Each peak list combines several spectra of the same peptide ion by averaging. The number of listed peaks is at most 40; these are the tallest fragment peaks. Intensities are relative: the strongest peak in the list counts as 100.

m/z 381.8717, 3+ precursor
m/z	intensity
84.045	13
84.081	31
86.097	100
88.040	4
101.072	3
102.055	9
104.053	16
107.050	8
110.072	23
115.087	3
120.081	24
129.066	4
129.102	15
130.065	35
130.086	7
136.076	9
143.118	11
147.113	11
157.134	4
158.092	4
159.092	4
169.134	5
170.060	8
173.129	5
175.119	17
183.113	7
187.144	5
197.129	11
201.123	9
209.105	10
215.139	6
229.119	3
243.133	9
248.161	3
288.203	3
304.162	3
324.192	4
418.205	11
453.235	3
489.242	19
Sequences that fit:
#1 EVLEALANER, probability 0.99
Calculated monoisotopic mass: 1142.5932 Da
Explained intensity: 41%
Backbone bonds with an ion: 5 of 9
Order taken from the database: E1-V2, L3-L6
Peak assignments: 84.045 = Imm-E-H2O | 86.097 = Imm-L/I | 102.055 = a(1) | 158.092 = y(1)-NH3 | 175.119 = y(1) | 201.123 = a(2) | 229.119 = b(2) | 304.162 = y(2) | 324.192 = b(3)-H2O | 418.205 = y(3) | 453.235 = b(4)-H2O | 489.242 = y(4)

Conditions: Origin (species): Escherichia coli. Fragmented using HCD.